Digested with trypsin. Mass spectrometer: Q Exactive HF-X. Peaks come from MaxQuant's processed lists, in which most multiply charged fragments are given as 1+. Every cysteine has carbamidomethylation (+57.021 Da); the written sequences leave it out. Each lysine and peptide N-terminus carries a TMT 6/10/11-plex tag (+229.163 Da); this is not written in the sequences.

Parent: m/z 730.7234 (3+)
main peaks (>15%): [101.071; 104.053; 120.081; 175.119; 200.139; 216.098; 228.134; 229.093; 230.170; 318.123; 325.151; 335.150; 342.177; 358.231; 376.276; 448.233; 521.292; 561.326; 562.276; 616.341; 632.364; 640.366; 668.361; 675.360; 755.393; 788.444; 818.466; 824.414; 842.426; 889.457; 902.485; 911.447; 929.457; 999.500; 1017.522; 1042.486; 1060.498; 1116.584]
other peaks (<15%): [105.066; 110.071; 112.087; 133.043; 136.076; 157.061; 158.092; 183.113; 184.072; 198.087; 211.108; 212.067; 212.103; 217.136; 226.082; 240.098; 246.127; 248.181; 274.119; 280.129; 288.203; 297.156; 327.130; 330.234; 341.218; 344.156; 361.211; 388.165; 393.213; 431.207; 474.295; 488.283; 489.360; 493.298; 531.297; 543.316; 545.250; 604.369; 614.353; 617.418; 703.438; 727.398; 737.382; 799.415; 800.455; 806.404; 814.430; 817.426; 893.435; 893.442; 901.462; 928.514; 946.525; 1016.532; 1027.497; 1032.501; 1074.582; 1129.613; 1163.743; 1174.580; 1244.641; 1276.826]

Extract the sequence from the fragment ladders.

With m/z 730.7234 and charge 3+, the precursor has a neutral mass of 2189.148 Da.

Beginning at water plus a proton (19.018), read the y ions from the C-terminus:
y1 175.119: +156.101 = R
y2 288.203: +113.084 = L/I
y4 488.283: +200.080 = possibly A + E (order not shown)
y5 616.341: +128.058 = Q
y7 889.457: +273.116 = possibly C(+57.02) + L/I, or S + W (order not shown)
y8 1017.522: +128.065 = Q
y9 1116.584: +99.062 = V
y10 1244.641: +128.057 = Q
Final y -> MH+: 945.51 = an unread stretch

Reading the b ions from the N-terminus, with a proton (1.007) as the start:
b1 361.211: +360.204 = M with the terminal +229.16
b2 474.295: +113.084 = L/I
b3 561.326: +87.031 = S
b4 632.364: +71.038 = A
b6 818.466: +186.102 = possibly S + V (order not shown)
b7 946.525: +128.059 = Q
b8 1074.582: +128.057 = Q

Reading, N- to C-terminus: MLSA[186.102]QQVQ[273.116]Q[200.080]LR (unresolved stretches are given as masses). L stands for leucine or isoleucine, which have the same mass.

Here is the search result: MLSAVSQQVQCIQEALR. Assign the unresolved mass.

VS weighs 186.100, for the gap of 186.102.
C(+57.02)I weighs 273.115, for the gap of 273.116.
EA weighs 200.080, for the gap of 200.080.
Peptide mass: 2189.150 Da (calculated).

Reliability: 0.99
Marked peaks: b4 at 632.364, y1 at 175.119, immonium M at 104.053, y8 at 1017.522, intact tag at 230.170, y8-H2O at 999.500, b3 at 561.326, y7 at 889.457, immonium Q at 101.071, y9 at 1116.584, y5 at 616.341, b6 at 818.466, b4-H2O at 614.353, b1 at 361.211, b6-H2O at 800.455, y1-NH3 at 158.092, b2 at 474.295, b8 at 1074.582, immonium C(cam) at 133.043, y4 at 488.283, a4 at 604.369, b3-H2O at 543.316, y10 at 1244.641, int. SQQ at 344.156, int. VQC at 388.165, b7 at 946.525, y2 at 288.203, immonium R-NH3 at 112.087, b7-H2O at 928.514